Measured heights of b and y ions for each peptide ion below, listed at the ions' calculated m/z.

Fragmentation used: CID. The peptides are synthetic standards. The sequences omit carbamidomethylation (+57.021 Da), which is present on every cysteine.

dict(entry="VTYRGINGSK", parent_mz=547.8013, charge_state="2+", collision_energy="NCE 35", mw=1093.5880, productMz=[201.123, 234.145, 288.161, 289.158, 291.166, 364.187, 366.212, 402.722, 405.209, 431.233, 447.743, 474.749, 498.267, 518.293, 520.288, 575.315, 577.309, 690.393, 731.416, 804.436, 861.458, 894.479, 948.490, 995.527], intensity=[8, 15, 4, 1, 22, 3, 5, 6, 25, 12, 41, 20, 93, 21, 91, 29, 9, 33, 18, 57, 38, 34, 100, 4], annotation=["b2", "y2", "y6++", "b5++", "y3", "b3", "y7++", "b7++", "y4", "b8++", "y8++", "b9++", "y9++", "y5", "b4", "y6", "b5", "b6", "y7", "b7", "b8", "y8", "b9", "y9"])

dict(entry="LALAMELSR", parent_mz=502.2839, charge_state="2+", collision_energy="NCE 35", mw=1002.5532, productMz=[175.119, 185.128, 252.642, 262.151, 298.213, 318.163, 353.681, 369.250, 375.235, 410.223, 445.742, 629.333, 635.318, 706.355, 742.417, 819.439, 829.449, 890.476], intensity=[5, 37, 1, 22, 30, 3, 1, 34, 22, 43, 3, 12, 100, 87, 17, 97, 5, 8], annotation=["y1", "b2", "y4++", "y2", "b3", "y5++", "y6++", "b4", "y3", "y7++", "y8++", "b6", "y5", "y6", "b7", "y7", "b8", "y8"])

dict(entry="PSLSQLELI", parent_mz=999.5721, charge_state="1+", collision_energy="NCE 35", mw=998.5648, productMz=[298.176, 374.229, 385.208, 513.267, 615.371, 626.351, 702.403, 755.393, 815.487, 868.477, 902.519], intensity=[1, 1, 2, 15, 3, 30, 11, 60, 4, 100, 1], annotation=["b3", "y3", "b4", "b5", "y5", "b6", "y6", "b7", "y7", "b8", "y8"])

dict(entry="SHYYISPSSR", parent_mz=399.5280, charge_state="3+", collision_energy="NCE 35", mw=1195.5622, productMz=[131.579, 175.095, 175.119, 223.622, 225.098, 262.151, 267.138, 276.116, 323.680, 332.658, 349.183, 376.174, 424.701, 446.236, 468.217, 486.743, 511.733, 533.268, 551.225, 555.272, 646.352, 664.309, 751.341, 809.415], intensity=[1, 1, 1, 69, 3, 2, 41, 1, 1, 14, 11, 88, 2, 100, 1, 1, 1, 24, 13, 1, 1, 26, 24, 1], annotation=["y2++", "y3++", "y1", "y4++", "b2", "y2", "y5++", "b4++", "y6++", "b5++", "y3", "b6++", "b7++", "y4", "b8++", "y8++", "b9++", "y5", "b4", "y9++", "y6", "b5", "b6", "y7"])

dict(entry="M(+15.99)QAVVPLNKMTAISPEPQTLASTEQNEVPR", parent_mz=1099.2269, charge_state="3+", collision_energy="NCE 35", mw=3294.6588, productMz=[347.138, 371.240, 371.696, 436.217, 446.207, 486.741, 499.279, 500.283, 530.257, 545.275, 614.326, 615.323, 622.318, 642.328, 650.841, 672.841, 707.383, 736.871, 742.384, 750.899, 755.412, 785.397, 799.426, 849.918, 863.947, 869.455, 871.427, 912.473, 972.474, 976.503, 997.550, 1034.021, 1059.506, 1083.568, 1084.545, 1128.590, 1130.544, 1213.127, 1214.113, 1229.638, 1243.628, 1300.675, 1327.676, 1344.675, 1398.699, 1413.759, 1472.734, 1500.791, 1561.281, 1569.787, 1597.844, 1698.829, 1726.887, 1795.882, 1882.914, 1951.998, 1995.998], intensity=[11, 12, 12, 2, 26, 1, 1, 6, 1, 46, 16, 5, 1, 4, 11, 3, 12, 4, 27, 7, 6, 100, 4, 2, 10, 53, 31, 2, 27, 8, 6, 9, 70, 20, 23, 6, 73, 3, 18, 10, 20, 10, 1, 17, 6, 79, 3, 58, 1, 42, 1, 4, 24, 32, 19, 1, 1], annotation=["b3", "y3", "y6++", "y7++", "b4", "y8++", "b9++", "y4", "y9++", "b5", "y5", "b11++", "y11++", "b6", "b12++", "y12++", "b13++", "y13++", "y6", "b14++", "b7", "y14++", "b15++", "y15++", "b16++", "b8", "y7", "b17++", "y8", "b18++", "b9", "y19++", "y9", "b20++", "y20++", "b10", "y10", "b23++", "y22++", "b11", "y11", "b12", "y24++", "y12", "b26++", "b13", "y13", "b14", "b29++", "y14", "b15", "y15", "b16", "y16", "y17", "b18", "y18"])

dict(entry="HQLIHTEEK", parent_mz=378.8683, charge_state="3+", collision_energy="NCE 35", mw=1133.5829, productMz=[147.113, 190.108, 203.103, 253.626, 266.125, 276.155, 315.180, 322.156, 365.703, 378.698, 405.198, 430.225, 435.240, 492.293, 494.746, 499.269, 506.246, 629.352, 643.305, 730.399, 756.389, 859.442, 869.473], intensity=[20, 1, 1, 2, 16, 36, 27, 29, 22, 1, 4, 100, 8, 28, 53, 11, 35, 5, 13, 1, 1, 1, 1], annotation=["y1", "b3++", "y3++", "y4++", "b2", "y2", "b5++", "y5++", "b6++", "y6++", "y3", "b7++", "y7++", "b4", "b8++", "y8++", "y4", "b5", "y5", "b6", "y6", "b7", "y7"])

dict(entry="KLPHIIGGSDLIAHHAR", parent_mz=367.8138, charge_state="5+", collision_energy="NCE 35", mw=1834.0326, productMz=[159.438, 170.123, 174.096, 175.119, 192.111, 197.132, 197.775, 234.827, 235.470, 238.653, 242.186, 246.156, 260.641, 273.165, 295.195, 296.159, 301.852, 311.507, 339.239, 340.194, 352.701, 359.525, 377.889, 380.247, 383.215, 409.243, 415.584, 416.227, 439.263, 452.274, 453.921, 466.757, 476.298, 484.949, 509.788, 510.273, 520.274, 554.314, 566.330, 567.294, 569.653, 589.382, 591.311, 658.390, 680.378, 702.466, 704.395, 759.488, 795.449, 816.509, 817.479, 1019.538], intensity=[1, 1, 1, 1, 1, 1, 1, 1, 9, 1, 1, 1, 5, 13, 1, 54, 1, 5, 2, 4, 100, 8, 3, 1, 3, 14, 2, 4, 1, 5, 1, 6, 1, 4, 57, 48, 1, 1, 31, 7, 1, 1, 1, 1, 1, 1, 1, 1, 1, 1, 1, 1], annotation=["b4+++", "b3++", "y4+++", "y1", "y3++", "b5+++", "y5+++", "b6+++", "y6+++", "b4++", "b2", "y2", "y4++", "y7+++", "b5++", "y5++", "b9+++", "y8+++", "b3", "b10+++", "y6++", "y10+++", "b11+++", "b7++", "y3", "y7++", "b12+++", "y12+++", "b13+++", "b9++", "y13+++", "y8++", "b4", "b14+++", "b10++", "y9++", "y4", "b16+++", "b11++", "y11++", "y16+++", "b5", "y5", "b13++", "y13++", "b6", "y6", "b7", "b15++", "b8", "y7", "y9"])

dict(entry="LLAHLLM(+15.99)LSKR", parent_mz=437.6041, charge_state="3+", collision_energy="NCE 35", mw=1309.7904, productMz=[152.111, 175.119, 218.139, 227.175, 252.169, 298.213, 303.214, 325.686, 331.223, 382.228, 390.246, 404.741, 461.283, 503.330, 504.799, 507.300, 542.818, 548.355, 568.847, 599.360, 650.365, 661.440, 763.449, 808.475, 876.534, 921.559, 1008.591], intensity=[1, 2, 1, 9, 1, 1, 1, 6, 1, 4, 5, 2, 2, 4, 1, 18, 100, 2, 1, 26, 1, 1, 1, 1, 1, 1, 1], annotation=["y2++", "y1", "b4++", "b2", "y4++", "b3", "y2", "y5++", "b6++", "y6++", "y3", "b7++", "b8++", "y4", "b9++", "y8++", "y9++", "b5", "b10++", "y10++", "y5", "b6", "y6", "b7", "y7", "b8", "b9"])

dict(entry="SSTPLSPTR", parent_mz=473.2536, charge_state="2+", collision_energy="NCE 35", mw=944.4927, productMz=[175.071, 175.119, 276.119, 276.167, 287.171, 335.698, 373.172, 373.219, 386.222, 429.738, 460.251, 486.256, 573.288, 573.336, 670.341, 670.388, 771.388, 771.436, 858.468], intensity=[35, 35, 11, 11, 6, 86, 25, 25, 64, 8, 32, 13, 15, 15, 100, 100, 14, 14, 1], annotation=["b2", "y1", "b3", "y2", "y5++", "y6++", "b4", "y3", "y7++", "y8++", "y4", "b5", "b6", "y5", "b7", "y6", "b8", "y7", "y8"])

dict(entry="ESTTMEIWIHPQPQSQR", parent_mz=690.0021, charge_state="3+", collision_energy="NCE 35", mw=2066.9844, productMz=[217.082, 308.164, 318.130, 372.193, 390.210, 419.177, 420.720, 489.249, 518.268, 545.791, 550.218, 615.321, 638.831, 663.313, 679.260, 695.373, 743.379, 759.894, 792.344, 825.414, 840.432, 875.938, 883.414, 926.462, 947.444, 977.491, 978.424, 1090.575, 1091.508, 1228.567], intensity=[1, 1, 2, 1, 1, 2, 6, 33, 2, 20, 7, 7, 66, 5, 4, 7, 2, 100, 5, 59, 20, 23, 1, 17, 1, 3, 3, 1, 3, 1], annotation=["b2", "y5++", "b3", "y6++", "y3", "b4", "y7++", "y8++", "y4", "y9++", "b5", "y5", "y10++", "b11++", "b6", "y11++", "y6", "y12++", "b7", "y13++", "y7", "y14++", "b15++", "y15++", "b16++", "y8", "b8", "y9", "b9", "b10"])

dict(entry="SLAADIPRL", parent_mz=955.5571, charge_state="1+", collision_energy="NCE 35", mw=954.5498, productMz=[272.160, 288.203, 343.198, 385.256, 458.225, 498.340, 571.309, 613.367, 668.361, 684.404, 755.441, 824.462], intensity=[2, 1, 1, 34, 3, 100, 3, 3, 1, 2, 3, 17], annotation=["b3", "y2", "b4", "y3", "b5", "y4", "b6", "y5", "b7", "y6", "y7", "b8"])